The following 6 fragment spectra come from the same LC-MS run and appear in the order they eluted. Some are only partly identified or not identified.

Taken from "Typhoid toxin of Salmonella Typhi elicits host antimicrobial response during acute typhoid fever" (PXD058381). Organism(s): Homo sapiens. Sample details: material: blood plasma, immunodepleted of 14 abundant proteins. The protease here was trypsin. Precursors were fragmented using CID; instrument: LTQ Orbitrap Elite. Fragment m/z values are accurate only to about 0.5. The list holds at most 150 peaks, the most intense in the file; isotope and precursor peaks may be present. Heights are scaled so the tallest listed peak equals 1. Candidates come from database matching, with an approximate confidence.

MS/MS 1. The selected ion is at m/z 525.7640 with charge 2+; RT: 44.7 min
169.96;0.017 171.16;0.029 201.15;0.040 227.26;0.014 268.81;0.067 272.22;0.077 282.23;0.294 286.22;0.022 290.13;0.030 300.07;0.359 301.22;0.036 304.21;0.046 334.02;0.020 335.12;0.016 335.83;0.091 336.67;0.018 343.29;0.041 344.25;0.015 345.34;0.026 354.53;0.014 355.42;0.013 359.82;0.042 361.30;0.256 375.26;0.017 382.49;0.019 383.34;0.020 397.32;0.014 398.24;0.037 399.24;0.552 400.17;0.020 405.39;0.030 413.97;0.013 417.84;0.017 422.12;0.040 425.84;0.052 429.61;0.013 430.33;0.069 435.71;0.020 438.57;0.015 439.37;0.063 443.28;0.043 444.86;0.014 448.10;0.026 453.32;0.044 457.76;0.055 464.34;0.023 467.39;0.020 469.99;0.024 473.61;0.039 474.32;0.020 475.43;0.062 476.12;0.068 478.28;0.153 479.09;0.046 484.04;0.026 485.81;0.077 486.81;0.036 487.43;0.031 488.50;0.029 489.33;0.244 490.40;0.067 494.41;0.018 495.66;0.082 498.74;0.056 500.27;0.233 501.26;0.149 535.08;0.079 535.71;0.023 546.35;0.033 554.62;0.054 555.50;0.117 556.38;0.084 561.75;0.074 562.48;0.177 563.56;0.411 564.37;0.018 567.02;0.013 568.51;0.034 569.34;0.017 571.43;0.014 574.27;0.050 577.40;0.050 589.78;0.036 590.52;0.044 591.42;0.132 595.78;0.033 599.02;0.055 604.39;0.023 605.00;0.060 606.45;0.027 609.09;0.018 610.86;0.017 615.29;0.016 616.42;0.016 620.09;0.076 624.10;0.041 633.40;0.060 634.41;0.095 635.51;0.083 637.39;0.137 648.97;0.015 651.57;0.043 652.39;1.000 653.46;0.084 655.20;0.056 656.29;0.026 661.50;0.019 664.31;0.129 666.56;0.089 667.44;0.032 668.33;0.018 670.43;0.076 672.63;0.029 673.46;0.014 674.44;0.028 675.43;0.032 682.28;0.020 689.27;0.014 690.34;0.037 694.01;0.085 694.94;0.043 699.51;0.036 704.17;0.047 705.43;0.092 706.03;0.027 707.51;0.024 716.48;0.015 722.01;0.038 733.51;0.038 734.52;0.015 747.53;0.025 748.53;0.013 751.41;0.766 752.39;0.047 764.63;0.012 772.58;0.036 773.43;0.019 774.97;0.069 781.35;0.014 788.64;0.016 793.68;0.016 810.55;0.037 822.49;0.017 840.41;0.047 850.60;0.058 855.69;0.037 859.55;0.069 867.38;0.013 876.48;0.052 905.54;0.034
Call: (fo)-ATVVYQGER
Confidence in the match: 85%
Next best: nothing close
Formula: C45H71N13O16
Calculated mass: 1049.5142 Da
Error: -0.7 ppm
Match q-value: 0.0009
Annotated peaks:
201.15: b2
272.22: a3
282.23: b3-H2O
286.22: y2-H2O
300.07: b3
304.21: y2
343.29: y3-H2O
361.30: y3
399.24: b4
400.17: b4 iso1
489.33: y4
490.40: y4 iso1
562.48: b5
634.41: y5-H2O
652.39: y5
653.46: y5 iso1
690.34: b6
747.53: b7
748.53: b7 iso1
751.41: y6
752.39: y6 iso1
850.60: y7
876.48: b8

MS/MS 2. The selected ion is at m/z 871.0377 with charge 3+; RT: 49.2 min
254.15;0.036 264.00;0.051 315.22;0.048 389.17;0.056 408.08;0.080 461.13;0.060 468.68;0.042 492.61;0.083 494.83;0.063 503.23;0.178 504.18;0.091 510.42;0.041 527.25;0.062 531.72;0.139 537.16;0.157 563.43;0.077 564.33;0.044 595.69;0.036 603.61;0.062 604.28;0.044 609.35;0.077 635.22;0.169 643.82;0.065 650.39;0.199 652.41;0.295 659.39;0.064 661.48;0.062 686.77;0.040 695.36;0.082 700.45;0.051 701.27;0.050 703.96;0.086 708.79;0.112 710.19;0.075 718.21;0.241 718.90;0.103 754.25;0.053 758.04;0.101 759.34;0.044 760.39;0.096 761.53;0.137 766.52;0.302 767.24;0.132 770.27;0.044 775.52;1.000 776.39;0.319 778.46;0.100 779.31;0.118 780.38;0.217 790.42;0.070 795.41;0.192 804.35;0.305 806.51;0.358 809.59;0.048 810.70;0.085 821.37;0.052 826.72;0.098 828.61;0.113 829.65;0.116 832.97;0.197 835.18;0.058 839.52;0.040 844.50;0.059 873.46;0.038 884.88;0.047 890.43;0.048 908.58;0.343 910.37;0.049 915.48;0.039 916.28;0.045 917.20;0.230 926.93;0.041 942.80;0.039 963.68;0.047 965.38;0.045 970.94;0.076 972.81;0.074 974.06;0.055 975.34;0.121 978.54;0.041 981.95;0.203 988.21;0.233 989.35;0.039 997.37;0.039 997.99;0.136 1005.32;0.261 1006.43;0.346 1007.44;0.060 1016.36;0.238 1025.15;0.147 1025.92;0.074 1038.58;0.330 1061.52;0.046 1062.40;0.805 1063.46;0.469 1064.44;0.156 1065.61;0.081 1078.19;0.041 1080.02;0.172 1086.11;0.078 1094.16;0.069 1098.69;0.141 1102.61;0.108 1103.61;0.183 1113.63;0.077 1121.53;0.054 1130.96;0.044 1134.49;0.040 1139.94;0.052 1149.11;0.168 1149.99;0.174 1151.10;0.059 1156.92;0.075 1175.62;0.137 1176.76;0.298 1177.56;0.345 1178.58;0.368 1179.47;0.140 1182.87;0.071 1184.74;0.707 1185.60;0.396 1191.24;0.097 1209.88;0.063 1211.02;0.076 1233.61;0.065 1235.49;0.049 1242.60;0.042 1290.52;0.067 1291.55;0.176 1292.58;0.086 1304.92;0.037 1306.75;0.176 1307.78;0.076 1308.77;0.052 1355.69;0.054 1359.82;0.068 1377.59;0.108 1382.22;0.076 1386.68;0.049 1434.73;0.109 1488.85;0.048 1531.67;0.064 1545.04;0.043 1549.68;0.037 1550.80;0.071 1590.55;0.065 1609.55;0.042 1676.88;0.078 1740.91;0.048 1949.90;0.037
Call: DKATFGC(cam)HD(-h2o)GYSLDGPEEIEC(cam)TK
Confidence in the match: 65%
Next best: DKATFGC(cam)HDGYS(-h2o)LDGPEEIEC(cam)TK (20%)
The site of the modification is ambiguous.
Annotated peaks (top candidate):
315.22: b3
503.23: y8++
531.72: y9++
537.16: y4
563.43: b5
650.39: y5
652.41: b12-H2O++
661.48: b12++
708.79: b13-H2O++
718.21: b13++
766.52: y20+++ or b14-H2O++
775.52: b14++
779.31: y6
780.38: b7
832.97: y22+++
890.43: y7-H2O
908.58: y7
917.20: b17++ or b8
1005.32: y8
1025.15: y18++
1062.40: y9
1063.46: y9 iso1
1098.69: y19++
1102.61: b20++
1149.11: y20++
1175.62: y21-H2O++
1177.56: y10
1184.74: y21++
1290.52: y11
1377.59: y12
1434.73: b13
1531.67: b14-H2O
1549.68: b14

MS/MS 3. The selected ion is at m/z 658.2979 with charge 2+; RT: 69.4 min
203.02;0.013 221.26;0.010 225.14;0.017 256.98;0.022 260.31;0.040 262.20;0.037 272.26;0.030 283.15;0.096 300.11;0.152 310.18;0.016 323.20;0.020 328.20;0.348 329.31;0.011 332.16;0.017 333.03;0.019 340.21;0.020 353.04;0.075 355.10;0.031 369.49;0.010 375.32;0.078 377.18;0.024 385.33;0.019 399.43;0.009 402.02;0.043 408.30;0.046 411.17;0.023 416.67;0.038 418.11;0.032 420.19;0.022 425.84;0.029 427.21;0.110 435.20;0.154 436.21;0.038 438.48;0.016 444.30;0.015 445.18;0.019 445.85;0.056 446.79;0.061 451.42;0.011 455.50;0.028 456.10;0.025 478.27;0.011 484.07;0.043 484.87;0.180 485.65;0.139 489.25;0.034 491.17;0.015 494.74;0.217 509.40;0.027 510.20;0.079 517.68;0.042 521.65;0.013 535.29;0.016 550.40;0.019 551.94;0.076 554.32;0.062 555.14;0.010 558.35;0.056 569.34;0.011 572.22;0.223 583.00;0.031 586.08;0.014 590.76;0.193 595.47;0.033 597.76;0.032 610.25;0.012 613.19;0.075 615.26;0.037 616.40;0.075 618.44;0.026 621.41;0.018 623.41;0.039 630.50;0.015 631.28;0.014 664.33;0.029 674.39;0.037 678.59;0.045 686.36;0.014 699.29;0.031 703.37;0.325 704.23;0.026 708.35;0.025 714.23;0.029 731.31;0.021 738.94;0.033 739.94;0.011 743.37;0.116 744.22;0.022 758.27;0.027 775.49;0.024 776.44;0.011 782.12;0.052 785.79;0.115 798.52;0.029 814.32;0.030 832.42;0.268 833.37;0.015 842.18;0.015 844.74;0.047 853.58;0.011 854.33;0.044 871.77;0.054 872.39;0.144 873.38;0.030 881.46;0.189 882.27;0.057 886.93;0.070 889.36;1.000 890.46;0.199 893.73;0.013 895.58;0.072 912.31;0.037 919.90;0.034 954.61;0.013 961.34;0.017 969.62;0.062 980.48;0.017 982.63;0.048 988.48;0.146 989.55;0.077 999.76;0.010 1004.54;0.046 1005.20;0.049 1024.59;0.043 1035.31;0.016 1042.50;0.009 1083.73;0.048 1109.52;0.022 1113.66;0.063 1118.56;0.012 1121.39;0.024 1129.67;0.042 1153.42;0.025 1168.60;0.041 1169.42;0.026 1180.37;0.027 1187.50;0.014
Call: (fo)-WLVGEMHC(cam)QK
Confidence in the match: 85%
Next best: nothing close
Formula: C57H86N16O16S2
Calculated mass: 1314.5849 Da
Error: -2.8 ppm
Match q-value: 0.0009
Annotated peaks:
300.11: a2
328.20: b2
427.21: b3
435.20: y3
436.21: y3 iso1
494.74: y8++
572.22: y4
703.37: y5
704.23: y5 iso1
814.32: y6-H2O
832.42: y6
833.37: y6 iso1
872.39: y7-NH3
873.38: y7-NH3 iso1
881.46: b7
882.27: b7 iso1
889.36: y7
890.46: y7 iso1
988.48: y8
989.55: y8 iso1

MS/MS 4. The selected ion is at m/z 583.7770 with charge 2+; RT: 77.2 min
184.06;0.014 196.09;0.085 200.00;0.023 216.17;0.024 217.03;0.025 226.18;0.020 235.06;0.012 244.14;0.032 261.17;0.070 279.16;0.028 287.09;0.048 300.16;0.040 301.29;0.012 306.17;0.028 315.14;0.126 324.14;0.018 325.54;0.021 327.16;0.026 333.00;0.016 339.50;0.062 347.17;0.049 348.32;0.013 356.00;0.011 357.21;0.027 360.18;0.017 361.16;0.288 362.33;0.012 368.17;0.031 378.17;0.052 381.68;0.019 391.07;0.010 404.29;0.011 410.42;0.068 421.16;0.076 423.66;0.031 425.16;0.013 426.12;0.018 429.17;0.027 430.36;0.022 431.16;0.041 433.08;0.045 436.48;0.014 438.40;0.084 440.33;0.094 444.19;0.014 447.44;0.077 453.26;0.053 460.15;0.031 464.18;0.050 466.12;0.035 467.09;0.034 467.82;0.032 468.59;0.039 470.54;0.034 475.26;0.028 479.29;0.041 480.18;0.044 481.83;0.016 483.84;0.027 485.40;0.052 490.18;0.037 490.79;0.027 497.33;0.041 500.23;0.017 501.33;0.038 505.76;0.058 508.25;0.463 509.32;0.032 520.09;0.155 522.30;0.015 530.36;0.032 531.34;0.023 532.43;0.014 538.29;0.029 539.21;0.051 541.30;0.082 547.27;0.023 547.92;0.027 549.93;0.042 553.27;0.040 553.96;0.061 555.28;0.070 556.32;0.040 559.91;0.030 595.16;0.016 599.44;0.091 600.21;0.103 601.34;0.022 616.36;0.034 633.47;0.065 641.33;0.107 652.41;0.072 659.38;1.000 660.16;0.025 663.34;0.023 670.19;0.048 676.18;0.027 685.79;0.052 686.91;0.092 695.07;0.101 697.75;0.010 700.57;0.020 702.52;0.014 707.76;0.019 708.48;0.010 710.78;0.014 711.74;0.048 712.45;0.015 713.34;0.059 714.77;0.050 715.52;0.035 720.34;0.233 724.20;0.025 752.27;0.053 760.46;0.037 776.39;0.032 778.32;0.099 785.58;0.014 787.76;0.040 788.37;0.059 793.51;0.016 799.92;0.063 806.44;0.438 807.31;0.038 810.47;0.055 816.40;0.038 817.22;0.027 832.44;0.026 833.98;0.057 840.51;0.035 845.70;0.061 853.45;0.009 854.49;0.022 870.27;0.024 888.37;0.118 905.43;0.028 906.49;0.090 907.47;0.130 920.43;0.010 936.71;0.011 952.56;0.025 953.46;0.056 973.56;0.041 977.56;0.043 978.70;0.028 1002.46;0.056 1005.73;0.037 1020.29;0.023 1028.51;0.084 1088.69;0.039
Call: (fo)-QGFFPDSVNK
Confidence in the match: 90%
Next best: nothing close
Formula: C53H75N13O17
Calculated mass: 1165.5404 Da
Error: -0.8 ppm
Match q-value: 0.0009
Annotated peaks:
196.09: b2-H2O
244.14: y2-NH3
261.17: y2
361.16: b3
362.33: b3 iso1
508.25: b4
509.32: b4 iso1
641.33: y6-H2O
659.38: y6
720.34: b6
806.44: y7
888.37: b8-H2O
906.49: b8
953.46: y8
1002.46: b9-H2O

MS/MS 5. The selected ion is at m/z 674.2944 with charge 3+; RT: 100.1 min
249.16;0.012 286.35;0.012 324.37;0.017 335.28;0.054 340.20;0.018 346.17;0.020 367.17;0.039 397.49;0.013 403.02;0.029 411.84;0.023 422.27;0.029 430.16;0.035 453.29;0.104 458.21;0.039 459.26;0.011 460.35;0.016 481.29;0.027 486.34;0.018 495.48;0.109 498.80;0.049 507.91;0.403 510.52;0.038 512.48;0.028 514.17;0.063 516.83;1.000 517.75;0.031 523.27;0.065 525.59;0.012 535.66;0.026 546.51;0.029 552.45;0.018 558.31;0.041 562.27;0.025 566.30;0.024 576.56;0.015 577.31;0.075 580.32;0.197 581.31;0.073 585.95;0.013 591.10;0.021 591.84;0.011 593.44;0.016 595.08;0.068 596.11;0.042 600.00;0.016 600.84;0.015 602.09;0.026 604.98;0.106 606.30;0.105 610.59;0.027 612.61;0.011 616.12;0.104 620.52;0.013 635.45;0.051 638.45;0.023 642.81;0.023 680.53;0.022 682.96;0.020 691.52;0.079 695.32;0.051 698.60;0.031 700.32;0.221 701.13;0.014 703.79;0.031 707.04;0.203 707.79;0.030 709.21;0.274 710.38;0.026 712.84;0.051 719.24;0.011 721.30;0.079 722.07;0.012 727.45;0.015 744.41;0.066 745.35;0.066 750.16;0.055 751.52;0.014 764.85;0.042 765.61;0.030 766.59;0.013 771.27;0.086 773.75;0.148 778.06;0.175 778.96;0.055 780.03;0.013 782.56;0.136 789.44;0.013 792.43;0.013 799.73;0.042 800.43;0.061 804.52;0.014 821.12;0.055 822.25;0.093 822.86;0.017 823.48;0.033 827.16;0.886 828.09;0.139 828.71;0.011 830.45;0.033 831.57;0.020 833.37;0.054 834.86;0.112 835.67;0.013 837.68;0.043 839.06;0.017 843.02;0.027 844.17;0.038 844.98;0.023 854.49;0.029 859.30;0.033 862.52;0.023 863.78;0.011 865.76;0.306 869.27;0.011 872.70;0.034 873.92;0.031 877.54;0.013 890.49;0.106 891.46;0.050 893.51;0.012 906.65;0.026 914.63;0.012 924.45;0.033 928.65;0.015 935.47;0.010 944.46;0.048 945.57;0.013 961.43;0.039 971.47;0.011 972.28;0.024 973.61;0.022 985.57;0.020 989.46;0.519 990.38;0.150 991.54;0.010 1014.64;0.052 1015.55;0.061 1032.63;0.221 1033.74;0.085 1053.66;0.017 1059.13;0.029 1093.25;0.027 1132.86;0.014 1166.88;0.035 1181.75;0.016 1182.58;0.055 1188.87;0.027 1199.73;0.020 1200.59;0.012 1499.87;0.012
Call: C(pyrocam)GPC(cam)FNNGVPILEGTSC(cam)R
Confidence in the match: 70%
Next best: nothing close
Annotated peaks:
335.28: y2
422.27: y3
458.21: b4
459.26: b4 iso1
495.48: b9++
507.91: y9-H2O++
516.83: y9++
523.27: y4
562.27: y5-H2O
580.32: y5
581.31: y5 iso1
595.08: y11++
700.32: y13-H2O++ or y13-NH3++
709.21: y6 or y13++
773.75: y14-H2O++ or y14-NH3++
782.56: y14++
822.25: y7
833.37: b7
834.86: b16-H2O++
890.49: b8
891.46: b8 iso1
989.46: b9
990.38: b9 iso1
1032.63: y9
1033.74: y9 iso1

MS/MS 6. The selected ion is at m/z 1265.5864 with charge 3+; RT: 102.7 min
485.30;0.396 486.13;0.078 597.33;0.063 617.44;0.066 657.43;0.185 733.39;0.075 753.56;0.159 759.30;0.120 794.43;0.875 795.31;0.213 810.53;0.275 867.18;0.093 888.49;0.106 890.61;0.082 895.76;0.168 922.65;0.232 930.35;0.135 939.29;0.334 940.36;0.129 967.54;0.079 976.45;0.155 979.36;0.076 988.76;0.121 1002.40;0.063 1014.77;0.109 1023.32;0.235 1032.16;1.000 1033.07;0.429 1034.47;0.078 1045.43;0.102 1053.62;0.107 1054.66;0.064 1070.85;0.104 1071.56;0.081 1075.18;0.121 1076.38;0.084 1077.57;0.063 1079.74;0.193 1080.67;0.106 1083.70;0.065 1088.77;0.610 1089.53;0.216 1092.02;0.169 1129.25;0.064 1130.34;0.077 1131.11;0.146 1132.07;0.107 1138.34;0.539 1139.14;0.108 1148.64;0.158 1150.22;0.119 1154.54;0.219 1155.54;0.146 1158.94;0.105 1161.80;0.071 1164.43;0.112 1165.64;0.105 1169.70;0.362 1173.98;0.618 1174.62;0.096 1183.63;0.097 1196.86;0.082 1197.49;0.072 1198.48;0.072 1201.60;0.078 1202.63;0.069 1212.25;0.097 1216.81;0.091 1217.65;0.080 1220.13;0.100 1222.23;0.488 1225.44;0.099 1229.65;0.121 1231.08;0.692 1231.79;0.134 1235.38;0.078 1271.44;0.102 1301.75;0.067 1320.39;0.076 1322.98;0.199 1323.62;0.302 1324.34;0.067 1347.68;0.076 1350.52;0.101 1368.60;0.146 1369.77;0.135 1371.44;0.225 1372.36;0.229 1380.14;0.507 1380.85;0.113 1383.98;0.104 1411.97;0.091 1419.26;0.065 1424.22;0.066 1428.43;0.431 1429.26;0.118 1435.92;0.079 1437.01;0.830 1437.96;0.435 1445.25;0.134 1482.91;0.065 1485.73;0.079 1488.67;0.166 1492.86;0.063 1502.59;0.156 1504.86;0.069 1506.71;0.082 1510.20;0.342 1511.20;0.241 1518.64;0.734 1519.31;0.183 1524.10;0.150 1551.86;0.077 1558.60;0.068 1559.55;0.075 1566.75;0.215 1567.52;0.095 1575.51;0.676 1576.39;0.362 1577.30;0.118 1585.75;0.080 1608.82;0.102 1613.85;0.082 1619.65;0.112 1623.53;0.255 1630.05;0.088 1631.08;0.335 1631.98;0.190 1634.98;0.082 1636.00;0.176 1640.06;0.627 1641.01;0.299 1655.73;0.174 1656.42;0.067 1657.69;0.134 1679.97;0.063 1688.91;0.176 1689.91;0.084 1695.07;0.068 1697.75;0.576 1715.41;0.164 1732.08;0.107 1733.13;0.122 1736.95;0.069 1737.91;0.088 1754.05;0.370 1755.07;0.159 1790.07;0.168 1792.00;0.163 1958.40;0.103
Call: GMVLDENYNNLANAVISVSGIN(deam)HDVTSGDHGDYFR
Confidence in the match: 65%
Next best: GMVLDENYNNLAN(deam)AVISVSGINHDVTSGDHGDYFR (10%)
The site of the modification is ambiguous.
Annotated peaks (top candidate):
485.30: y3
486.13: y3 iso1
657.43: y5
753.56: y13++ or y21-H2O+++
759.30: b7
794.43: y6
795.31: y6 iso1
939.29: y17++
1053.62: y9
1054.66: y9 iso1
1138.34: y21++
1154.54: y10
1155.54: y10 iso1
1173.98: y22++
1231.08: y23++
1323.62: y25++
1368.60: y12
1369.77: y12 iso1
1380.14: y26++
1437.01: y27++
1502.59: b14-NH3
1518.64: y28++
1575.51: y29++
1640.06: y30++
1655.73: b32++
1697.75: y31++
1754.05: y32++